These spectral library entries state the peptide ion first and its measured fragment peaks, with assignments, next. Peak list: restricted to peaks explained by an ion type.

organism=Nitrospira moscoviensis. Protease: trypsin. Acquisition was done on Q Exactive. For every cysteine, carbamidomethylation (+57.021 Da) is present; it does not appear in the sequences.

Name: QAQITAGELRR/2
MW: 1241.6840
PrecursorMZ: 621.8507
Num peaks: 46
86.10 20 L/I immonium
101.07 66 a1+
112.09 23 R-NH3 immonium
129.07 10 internal-AG
155.08 26 internal-TA-H2O
157.11 7 y1-H2O+
172.11 27 a2+
173.09 5 internal-TA
175.12 100 y1+
182.09 35 b2-H2O+
183.08 13 b2-NH3+
197.13 10 internal-IT-H2O
200.10 42 b2+
215.14 6 internal-IT
270.19 5 internal-LR
310.15 22 b3-H2O+
311.14 64 b3-NH3+
328.16 49 b3+
359.16 4 internal-TAGE
401.74 4 y7++
423.24 9 b4-H2O+
424.22 8 b4-NH3+
427.28 5 y3-NH3+
441.25 5 b4+
444.30 16 y3+
513.79 6 y9-NH3++
522.30 7 y9++
525.27 9 b5-NH3+
557.82 7 y10++
595.33 3 b6-H2O+
612.85 35 p-H2O++
613.34 94 b6+
630.37 11 y5+
684.38 19 y6-NH3+
701.40 12 y6+
784.43 5 y7-H2O+
785.43 37 y7-NH3+
799.39 3 b8+
802.45 27 y7+
898.52 15 y8-NH3+
915.53 12 y8+
1026.57 14 y9-NH3+
1043.58 8 y9+
1051.55 6 b10-NH3+
1068.57 6 b10+
1097.60 4 y10-NH3+
Certainty: 98%